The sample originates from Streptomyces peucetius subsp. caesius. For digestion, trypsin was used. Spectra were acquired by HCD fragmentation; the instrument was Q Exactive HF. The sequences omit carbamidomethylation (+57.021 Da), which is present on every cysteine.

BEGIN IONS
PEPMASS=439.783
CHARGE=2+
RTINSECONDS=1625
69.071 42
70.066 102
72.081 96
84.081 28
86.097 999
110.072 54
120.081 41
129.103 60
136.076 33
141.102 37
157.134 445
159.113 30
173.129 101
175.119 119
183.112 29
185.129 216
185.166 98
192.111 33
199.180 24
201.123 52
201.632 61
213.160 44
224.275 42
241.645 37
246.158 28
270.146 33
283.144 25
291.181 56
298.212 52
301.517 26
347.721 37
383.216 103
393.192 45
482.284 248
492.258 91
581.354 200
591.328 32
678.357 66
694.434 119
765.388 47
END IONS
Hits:
1. AIIVVHAR [99%]
Mods: none; Elemental formula: C40H71N13O9; Calculated monoisotopic mass: 877.5498 Da; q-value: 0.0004; Observed mass: 877.551 Da; Order taken from the database: A1-I2
Annotated peaks: 72.081 = V immonium | 86.097 = L/I immonium | 110.072 = H immonium | 157.134 = a2 | 175.119 = y1 | 185.129 = b2 | 185.166 = int(IV-CO) | 213.160 = int(IV) | 241.645 = y4(2+) | 246.158 = y2 | 291.181 = y5(2+) | 298.212 = b3 | 347.721 = y6(2+) | 383.216 = y3 | 482.284 = y4 | 581.354 = y5 | 694.434 = y6
Further peaks fit a co-eluting peptide: ISSVVMSR/2 at m/z 439.74, with 201.123 = b2 | 393.192 = y3 | 492.258 = y4 | 591.328 = y5 | 678.357 = y6 | 765.388 = y7